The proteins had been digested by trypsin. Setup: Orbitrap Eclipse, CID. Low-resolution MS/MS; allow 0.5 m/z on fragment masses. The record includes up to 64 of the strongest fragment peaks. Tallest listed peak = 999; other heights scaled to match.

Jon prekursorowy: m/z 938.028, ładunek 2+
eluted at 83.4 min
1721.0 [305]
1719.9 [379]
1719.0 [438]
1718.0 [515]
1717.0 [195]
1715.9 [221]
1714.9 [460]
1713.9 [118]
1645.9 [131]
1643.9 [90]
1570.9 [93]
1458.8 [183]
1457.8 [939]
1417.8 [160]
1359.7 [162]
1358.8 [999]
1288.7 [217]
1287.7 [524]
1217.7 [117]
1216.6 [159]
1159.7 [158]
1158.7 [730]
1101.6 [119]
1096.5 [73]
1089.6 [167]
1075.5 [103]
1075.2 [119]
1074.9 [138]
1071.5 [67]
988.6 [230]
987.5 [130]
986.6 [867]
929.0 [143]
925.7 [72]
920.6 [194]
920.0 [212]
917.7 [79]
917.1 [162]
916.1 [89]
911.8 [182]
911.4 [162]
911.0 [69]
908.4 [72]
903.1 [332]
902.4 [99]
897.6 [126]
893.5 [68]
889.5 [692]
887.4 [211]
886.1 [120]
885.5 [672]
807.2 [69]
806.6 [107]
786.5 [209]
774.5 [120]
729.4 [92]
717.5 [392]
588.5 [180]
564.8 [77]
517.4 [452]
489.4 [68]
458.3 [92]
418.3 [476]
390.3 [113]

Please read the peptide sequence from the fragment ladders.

The precursor is at m/z 938.028, its charge is 2+, and its neutral mass is 1874.041 Da.

y ions read from the C-terminal end; the starting point is water plus a proton (19.018):
y 458.3: +439.3 = a stretch that the mass alone does not identify
y 729.4: +271.1 = a gap that fits D + R (order open)
y 786.5: +57.1 = G
y 887.4: +100.9 = T
y 986.6: +99.2 = V
y 1101.6: +115.0 = D
y 1158.7: +57.1 = G
y 1287.7: +129.0 = E
y 1358.8: +71.1 = A
y 1457.8: +99.0 = V
Delta (MH+ - last y): 417.2 = L/I with the terminal +304.21

Starting from a proton (1.007), the b series reads from the N-terminus:
b1 418.3: +417.3 = L/I with the terminal +304.21
b2 517.4: +99.1 = V
b3 588.5: +71.1 = A
b4 717.5: +129.0 = E
b5 774.5: +57.0 = G
b6 889.5: +115.0 = D
b7 988.6: +99.1 = V
b8 1089.6: +101.0 = T
b 1217.7: +128.1 = a gap that fits Q, or A + G (order open)
b 1417.8: +200.1 = a gap that fits A + E, or L/I + S, or T + V (order open)
b 1643.9: +226.1 = a gap that fits E + P, or L/I + L/I (order open)
End of the b ladder to MH+ - H2O: 213.1 = a gap that fits G + R, or N + V (order open)

Given the precursor mass, the b ion at 1217.7 and the y ion at 729.4 break bonds that are 71.0 apart: A

The steps fix (+304.21)-LVAEGDVTGA[200.1 Da][226.1 Da][213.1 Da], where a mass stands for residues that they leave open. Any L could be I.

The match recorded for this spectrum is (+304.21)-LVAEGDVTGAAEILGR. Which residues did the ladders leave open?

Gap 200.1 -> AE (200.080)
Gap 226.1 -> IL (226.168)
Gap 213.1 -> GR (213.123)
Its calculated mass is 1874.043 Da, and the precursor gives 1874.041.

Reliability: secure, 99%
Explained peaks: y4 = 458.3, y7 = 729.4, y8 = 786.5, y9 = 887.4, y10 = 986.6, y11 = 1101.6, y12 = 1158.7, y13 = 1287.7, y14 = 1358.8, y15 = 1457.8, b1 = 418.3, b2 = 517.4, b3 = 588.5, b4 = 717.5, b5 = 774.5, b6 = 889.5, b7 = 988.6, b8 = 1089.6, b10 = 1217.7, b12 = 1417.8, b14 = 1643.9, b8-18 = 1071.5, a1 = 390.3, a2 = 489.4, precursor-18(2+) = 929.0, y10+i = 987.5, y12+i = 1159.7, y14+i = 1359.7, y15+i = 1458.8